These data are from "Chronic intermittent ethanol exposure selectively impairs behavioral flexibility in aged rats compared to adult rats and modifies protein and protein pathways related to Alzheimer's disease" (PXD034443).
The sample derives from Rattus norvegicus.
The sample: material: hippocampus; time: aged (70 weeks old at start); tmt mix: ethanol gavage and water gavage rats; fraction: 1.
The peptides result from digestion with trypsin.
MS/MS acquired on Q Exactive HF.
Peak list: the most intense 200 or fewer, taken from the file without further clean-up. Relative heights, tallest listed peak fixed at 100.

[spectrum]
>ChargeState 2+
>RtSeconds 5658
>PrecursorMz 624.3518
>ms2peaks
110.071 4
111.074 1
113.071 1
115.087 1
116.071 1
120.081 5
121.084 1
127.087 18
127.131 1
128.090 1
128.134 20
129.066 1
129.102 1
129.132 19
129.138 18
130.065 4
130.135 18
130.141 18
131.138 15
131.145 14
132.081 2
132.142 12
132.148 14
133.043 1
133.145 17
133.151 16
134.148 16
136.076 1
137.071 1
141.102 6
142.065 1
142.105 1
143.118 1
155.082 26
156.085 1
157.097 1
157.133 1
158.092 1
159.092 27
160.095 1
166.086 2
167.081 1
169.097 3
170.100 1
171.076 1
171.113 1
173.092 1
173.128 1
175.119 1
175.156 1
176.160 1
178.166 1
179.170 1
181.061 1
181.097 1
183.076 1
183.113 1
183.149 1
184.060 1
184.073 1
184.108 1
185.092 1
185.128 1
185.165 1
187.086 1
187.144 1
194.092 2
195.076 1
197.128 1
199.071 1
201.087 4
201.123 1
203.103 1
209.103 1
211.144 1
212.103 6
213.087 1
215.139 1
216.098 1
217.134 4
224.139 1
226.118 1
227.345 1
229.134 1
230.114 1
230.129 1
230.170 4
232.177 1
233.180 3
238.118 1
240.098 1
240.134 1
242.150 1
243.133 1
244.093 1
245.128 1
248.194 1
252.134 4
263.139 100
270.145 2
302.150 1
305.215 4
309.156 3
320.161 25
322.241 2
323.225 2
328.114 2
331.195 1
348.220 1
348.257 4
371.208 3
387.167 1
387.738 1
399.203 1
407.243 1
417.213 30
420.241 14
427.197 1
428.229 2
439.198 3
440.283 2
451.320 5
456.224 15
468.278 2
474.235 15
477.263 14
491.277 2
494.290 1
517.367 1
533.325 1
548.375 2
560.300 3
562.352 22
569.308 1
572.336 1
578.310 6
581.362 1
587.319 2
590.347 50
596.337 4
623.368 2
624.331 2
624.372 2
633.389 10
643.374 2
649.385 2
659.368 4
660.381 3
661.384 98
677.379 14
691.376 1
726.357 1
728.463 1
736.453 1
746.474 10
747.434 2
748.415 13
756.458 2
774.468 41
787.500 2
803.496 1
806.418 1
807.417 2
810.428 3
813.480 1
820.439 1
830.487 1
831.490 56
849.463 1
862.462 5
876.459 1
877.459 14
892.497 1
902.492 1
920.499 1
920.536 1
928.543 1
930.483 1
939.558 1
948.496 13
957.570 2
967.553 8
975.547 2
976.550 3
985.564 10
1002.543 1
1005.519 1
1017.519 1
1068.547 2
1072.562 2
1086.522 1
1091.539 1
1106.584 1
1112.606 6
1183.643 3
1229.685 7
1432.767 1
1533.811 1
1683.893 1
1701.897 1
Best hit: (tmtpro)-DGLALGPGPF
Probability correct: 0.99
Modifications: a TMTpro tag on the N-terminus; Calculated monoisotopic mass: 1246.6882 Da; Precursor mass error: +0.7 ppm; Matched intensity: 74%; Bonds covered: 9 of 9; Measured neutral mass: 1246.689 Da; Peptide ends: one end was not made by the enzyme
Peaks accounted for: 166.086 y1 | 263.139 y2 | 320.161 y3 | 417.213 y4 | 474.235 y5 | 587.319 y6 | 420.241 b1 | 477.263 b2 | 590.347 b3 | 661.384 b4 | 774.468 b5 | 831.490 b6 | 928.543 b7 | 985.564 b8 | 245.128 y2-H2O | 302.150 y3-H2O | 399.203 y4-H2O | 572.336 b3-H2O | 643.374 b4-H2O | 756.458 b5-H2O | 813.480 b6-H2O | 967.553 b8-H2O | 562.352 a3 | 633.389 a4 | 746.474 a5 | 803.496 a6 | 957.570 a8 | 127.087 internal-GP-CO | 143.118 internal-GL-CO | 155.082 internal-GP | 157.133 internal-LA-CO | 171.113 internal-GL | 185.128 internal-LA | 212.103 internal-GPG | 242.150 internal-GLA | 252.134 internal-PGP | 309.156 internal-GPGP | 120.081 F immonium | 305.215 whole tag | 127.131 reporter | 128.134 reporter | 129.132 reporter | 129.138 reporter | 130.135 reporter | 130.141 reporter | 131.138 reporter | 131.145 reporter | 132.142 reporter | 132.148 reporter | 133.145 reporter | 133.151 reporter | 134.148 reporter | 121.084 F immonium isotope | 128.090 internal-GP-CO isotope | 156.085 internal-GP isotope